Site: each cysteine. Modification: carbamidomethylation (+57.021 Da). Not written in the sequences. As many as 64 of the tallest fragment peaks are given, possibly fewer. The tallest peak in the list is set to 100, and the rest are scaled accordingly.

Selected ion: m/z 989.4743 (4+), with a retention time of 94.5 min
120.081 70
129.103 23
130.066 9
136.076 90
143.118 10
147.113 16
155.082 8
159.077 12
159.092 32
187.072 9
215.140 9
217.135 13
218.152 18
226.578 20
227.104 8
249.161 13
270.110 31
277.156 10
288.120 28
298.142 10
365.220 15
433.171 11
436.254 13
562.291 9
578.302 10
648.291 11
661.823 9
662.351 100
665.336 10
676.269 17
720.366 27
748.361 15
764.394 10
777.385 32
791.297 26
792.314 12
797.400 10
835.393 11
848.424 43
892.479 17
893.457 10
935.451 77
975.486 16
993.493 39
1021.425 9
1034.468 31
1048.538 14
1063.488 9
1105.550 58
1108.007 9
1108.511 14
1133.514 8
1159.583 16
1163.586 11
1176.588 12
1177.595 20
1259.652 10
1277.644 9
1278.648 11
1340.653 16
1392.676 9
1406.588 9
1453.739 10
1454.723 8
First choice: YLGPFSVQTPSYLTGEFPGDYGWDTAGLSADPEAFAK 99%
PTMs: none; Calculated mass: 3953.8312 Da; Error: +9.3 ppm; Intensity explained: 78%; Bonds covered: 23 of 36; From protein: Chlorophyll a-b binding protein 3, chloroplastic (LHCB3, Q9S7M0); Position in protein: 55-91; Observed mass: 3953.868 Da
Fragment matches: [(120.081, "F immonium"), (129.103, "y1-H2O"), (136.076, "Y immonium"), (147.113, "y1"), (155.082, "internal-GP"), (159.077, "internal-TG"), (159.092, "W immonium"), (187.072, "internal-GE"), (215.140, "internal-LT"), (218.152, "y2"), (227.104, "internal-PE"), (249.161, "a2"), (270.110, "internal-PGD"), (277.156, "b2"), (288.120, "internal-TGE"), (298.142, "internal-PEA"), (365.220, "y3"), (433.171, "internal-PGDY"), (436.254, "y4"), (562.291, "internal-PSYLT"), (578.302, "b5"), (662.351, "y6"), (665.336, "b6"), (764.394, "b7"), (777.385, "y7"), (848.424, "y8"), (935.451, "y9"), (975.486, "b9-H2O"), (993.493, "b9"), (1034.468, "y20(2+)"), (1048.538, "y10"), (1105.550, "y11"), (1108.007, "y21(2+)"), (1108.511, "y21(2+) isotope"), (1159.583, "b11-H2O"), (1176.588, "y12"), (1177.595, "b11"), (1277.644, "y13"), (1278.648, "y13 isotope"), (1340.653, "b12"), (1392.676, "y14"), (1453.739, "b13")]

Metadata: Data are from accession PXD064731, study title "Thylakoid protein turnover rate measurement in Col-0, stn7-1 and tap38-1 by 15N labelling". This one is from Arabidopsis thaliana. Sample details: strain: Col-0; genotype: wild type; treatment: 15N metabolic labelling. Protease: trypsin. Measured on Orbitrap Exploris 240 (HCD).